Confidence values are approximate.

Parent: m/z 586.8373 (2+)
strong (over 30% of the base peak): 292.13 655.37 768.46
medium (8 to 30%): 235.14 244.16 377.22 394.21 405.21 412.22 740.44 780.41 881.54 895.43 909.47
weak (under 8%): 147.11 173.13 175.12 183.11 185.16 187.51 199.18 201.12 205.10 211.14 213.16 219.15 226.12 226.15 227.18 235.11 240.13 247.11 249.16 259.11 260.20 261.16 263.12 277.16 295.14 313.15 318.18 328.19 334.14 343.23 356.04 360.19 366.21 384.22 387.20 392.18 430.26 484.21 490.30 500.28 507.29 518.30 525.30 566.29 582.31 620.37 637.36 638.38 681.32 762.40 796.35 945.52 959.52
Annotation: y1 (147.11), y2 (244.16), y3 (343.23), y4 (430.26), y6 (655.37), y6++ (328.19), y7 (768.46), y8 (881.54), b3 (292.13), b4 (405.21), b5 (518.30), y2-H2O (226.15), y6-H2O (637.36), b4-H2O (387.20), b5-H2O (500.28), a4 (377.22), a5 (490.30), int. II-CO (199.18), int. GF (205.10), int. IP (211.14), int. PQ (226.12), int. II (227.18), int. FI (261.16), int. PQS-H2O (295.14), int. PQS (313.15), int. GFI (318.18), int. PQSV (412.22)
Putative peptide: SGFIIPQSVPK, probability 99%
Modified residues: none
Matched intensity: 66%
Bonds covered: 7 of 10
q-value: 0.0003
Measured neutral mass: 1171.660 Da

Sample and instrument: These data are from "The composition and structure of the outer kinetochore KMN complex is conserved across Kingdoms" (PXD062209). The sample derives from Arabidopsis thaliana. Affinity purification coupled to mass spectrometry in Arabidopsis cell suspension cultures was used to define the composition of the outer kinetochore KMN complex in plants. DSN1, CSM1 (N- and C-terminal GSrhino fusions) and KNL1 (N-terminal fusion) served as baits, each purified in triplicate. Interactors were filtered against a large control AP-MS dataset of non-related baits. Arabidopsis cell cultures expressing GSrhino-tagged baits; GSrhino affinity pull-down, on-bead tryptic digestion; LC-MS/MS on Q Exactive; NSAF-based filtering against a control AP-MS dataset. Conditions of this sample: material: cell suspension culture; extract: GSrhino affinity purification, on-bead digest. Digestion was done with trypsin. The instrument used was Q Exactive.